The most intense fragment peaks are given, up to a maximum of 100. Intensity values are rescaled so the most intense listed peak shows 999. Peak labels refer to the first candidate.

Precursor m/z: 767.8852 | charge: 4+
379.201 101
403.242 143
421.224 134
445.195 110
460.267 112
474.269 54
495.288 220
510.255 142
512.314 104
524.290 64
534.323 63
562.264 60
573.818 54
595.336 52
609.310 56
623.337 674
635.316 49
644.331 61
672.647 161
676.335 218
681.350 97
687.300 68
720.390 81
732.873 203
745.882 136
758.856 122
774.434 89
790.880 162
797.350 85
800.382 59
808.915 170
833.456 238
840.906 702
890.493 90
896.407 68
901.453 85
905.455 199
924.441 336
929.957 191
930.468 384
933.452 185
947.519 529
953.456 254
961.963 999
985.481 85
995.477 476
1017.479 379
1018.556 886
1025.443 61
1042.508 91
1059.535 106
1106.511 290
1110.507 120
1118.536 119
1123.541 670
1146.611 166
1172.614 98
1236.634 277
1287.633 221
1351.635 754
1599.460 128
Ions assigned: 421.224 [y3 +HHK]; 534.323 [y4 +L]; 681.350 [y5 +M[Oxidation]]; 924.441 [y7 +NE]; 995.477 [y8 +A]; 1123.541 [y9 +Q]; 562.264 [y9++]; 1236.634 [y10 +I]; 1351.635 [y11 +D]; 676.335 [y11++]; 732.873 [y12++ +I]; 840.906 [y14++ +TD]; 933.452 [y16++ +GQ]; 961.963 [y17++ +G]; 1118.536 [y21++]; 1287.633 [y24++ +QPL]; 623.337 [b5]; 720.390 [b6 +P]; 890.493 [b8 +LG]; 947.519 [b9 +G]; 474.269 [b9++]; 1018.556 [b10 +A]; 1146.611 [b11 +Q]; 573.818 [b11++]; 1059.535 [y9-CH4SO]; 1106.511 [y9-NH3]; 644.331 [y11-CH4SO++]; 808.915 [y14-CH4SO++]; 896.407 [y15-NH3++]; 901.453 [y16-CH4SO++]; 929.957 [y17-CH4SO++]; 953.456 [y17-NH3++]; 1017.479 [y18-NH3++]; 445.195 [TDID internal]; 510.255 [MIHQ internal]; 524.290 [PLGGAQ internal]
Leading candidate: IMIHQPLGGAQGGQTDIDIQANEM[Oxidation]LHHK
Confidence: very strong, 99%
Modifications: oxidation on M24 | Chemical formula: C130H210N40O42S2 | Precursor error: +4.9 ppm | Explained intensity: 76% | Bond coverage: 19 of 27 | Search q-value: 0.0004 | Measured neutral mass: 3067.512 Da | Order not shown by the fragments: I1-H4, G13-Q14, T15-D16, N22-E23, H26-K28

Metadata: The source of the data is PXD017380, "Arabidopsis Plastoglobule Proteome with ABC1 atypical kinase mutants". Sample organism: Arabidopsis thaliana. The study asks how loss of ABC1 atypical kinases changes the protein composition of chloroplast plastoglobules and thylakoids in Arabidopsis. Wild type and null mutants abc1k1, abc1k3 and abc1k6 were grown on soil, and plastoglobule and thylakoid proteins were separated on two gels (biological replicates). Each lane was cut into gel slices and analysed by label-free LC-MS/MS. Sample conditions: strain: Col-0; time: 2.5 weeks growth; medium: soil, 16 hour photoperiod. The digestion used trypsin. The data come from Q Exactive.